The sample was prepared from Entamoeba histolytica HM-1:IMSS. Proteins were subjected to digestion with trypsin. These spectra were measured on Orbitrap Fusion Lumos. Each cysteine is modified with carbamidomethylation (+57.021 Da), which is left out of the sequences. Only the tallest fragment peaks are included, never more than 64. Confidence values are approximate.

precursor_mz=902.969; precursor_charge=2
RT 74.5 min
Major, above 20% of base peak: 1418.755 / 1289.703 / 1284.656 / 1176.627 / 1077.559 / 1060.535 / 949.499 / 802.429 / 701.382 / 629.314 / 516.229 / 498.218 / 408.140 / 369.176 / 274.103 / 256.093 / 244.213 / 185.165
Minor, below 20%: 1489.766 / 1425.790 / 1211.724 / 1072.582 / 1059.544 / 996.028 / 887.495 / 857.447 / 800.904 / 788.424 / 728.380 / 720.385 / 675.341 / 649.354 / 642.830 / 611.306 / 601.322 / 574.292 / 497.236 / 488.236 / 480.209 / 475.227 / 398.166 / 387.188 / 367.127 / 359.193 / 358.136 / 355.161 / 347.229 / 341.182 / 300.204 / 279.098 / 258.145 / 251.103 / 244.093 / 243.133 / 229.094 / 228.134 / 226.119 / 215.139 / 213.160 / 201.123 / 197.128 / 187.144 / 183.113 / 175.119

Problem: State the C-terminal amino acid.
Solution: The residue is lysine (K).

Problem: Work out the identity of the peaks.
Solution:
347.229 → y3 +SIK
701.382 → y6 +PQE
802.429 → y7 +T
949.499 → y8 +F
1077.559 → y9 +Q
1176.627 → y10 +V
1289.703 → y11 +L
1418.755 → y12 +E
274.103 → b3 +N[Deamidated]GT
387.188 → b4 +I
516.229 → b5 +E
629.314 → b6 +L
728.380 → b7 +V
1059.544 → y9-H2O
1060.535 → y9-NH3
256.093 → b3-H2O
369.176 → b4-H2O
498.218 → b5-H2O
611.306 → b6-H2O
359.193 → a4
488.236 → a5
601.322 → a6
183.113 → int. SI-H2O
185.165 → int. LV-CO
187.144 → int. TI-CO
197.128 → int. TI-H2O
201.123 → int. SI
213.160 → int. LV
215.139 → int. TI
226.119 → int. PQ
228.134 → int. VQ
243.133 → int. IE
355.161 → int. PQE

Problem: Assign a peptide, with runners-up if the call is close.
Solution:
- N[Deamidated]GTIELVQFTPQESIK - 99%

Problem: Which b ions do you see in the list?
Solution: b3, b4, b5, b6 and b7.

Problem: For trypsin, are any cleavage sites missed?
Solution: Missed cleavages: none.

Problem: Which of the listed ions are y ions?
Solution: y3, y6, y7, y8, y9, y10, y11 and y12.